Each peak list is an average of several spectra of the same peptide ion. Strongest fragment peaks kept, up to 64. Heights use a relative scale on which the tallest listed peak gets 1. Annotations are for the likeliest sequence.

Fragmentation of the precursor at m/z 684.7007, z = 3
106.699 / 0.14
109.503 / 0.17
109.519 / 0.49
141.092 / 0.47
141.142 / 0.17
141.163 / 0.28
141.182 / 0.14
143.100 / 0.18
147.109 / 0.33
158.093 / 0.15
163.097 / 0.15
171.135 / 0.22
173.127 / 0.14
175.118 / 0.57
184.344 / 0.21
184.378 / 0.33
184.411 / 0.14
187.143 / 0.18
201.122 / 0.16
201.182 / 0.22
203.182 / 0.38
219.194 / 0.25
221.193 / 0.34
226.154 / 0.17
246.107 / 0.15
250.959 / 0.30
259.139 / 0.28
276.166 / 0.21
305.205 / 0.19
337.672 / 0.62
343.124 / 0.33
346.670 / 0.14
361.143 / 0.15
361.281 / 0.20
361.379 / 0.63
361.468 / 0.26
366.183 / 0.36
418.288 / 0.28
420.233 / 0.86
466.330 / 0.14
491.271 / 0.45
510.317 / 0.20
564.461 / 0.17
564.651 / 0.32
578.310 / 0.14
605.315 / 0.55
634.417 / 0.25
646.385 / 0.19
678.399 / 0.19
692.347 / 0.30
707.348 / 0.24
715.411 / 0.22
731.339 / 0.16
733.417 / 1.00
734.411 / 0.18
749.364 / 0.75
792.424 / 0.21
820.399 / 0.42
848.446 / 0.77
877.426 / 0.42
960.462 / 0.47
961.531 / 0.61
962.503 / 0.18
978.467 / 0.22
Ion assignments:
158.093: y1-NH3
173.127: internal TV-CO
175.118: y1
201.122: internal TV
246.107: internal SGT
259.139: y2-NH3
276.166: y2
420.233: b1
491.271: b2
605.315: b3
646.385: y6
692.347: b4
715.411: y7-H2O
731.339: b5-H2O
733.417: y7
734.411: y7 iso1
749.364: b5
820.399: b6
848.446: y8
877.426: b7
960.462: b8-H2O
961.531: y9
978.467: b8
Candidates, best first:
  [iTRAQ8plex]-DANSGAGTIIDSGTVITR (very strong)
Mods: an iTRAQ 8-plex tag on the N-terminus
Molecular formula: C78[13C]7H146N25[15N]O32
Calculated mass: 2051.0802 Da
Matched intensity: 47%
Protein: Aspartyl protease AED3 (AED3, O04496)
Location: 318-335
Protein's organism: Arabidopsis thaliana
Stretches of unproven order: G13-I16

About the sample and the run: The sample derives from Arabidopsis thaliana. The data were collected using HCD fragmentation.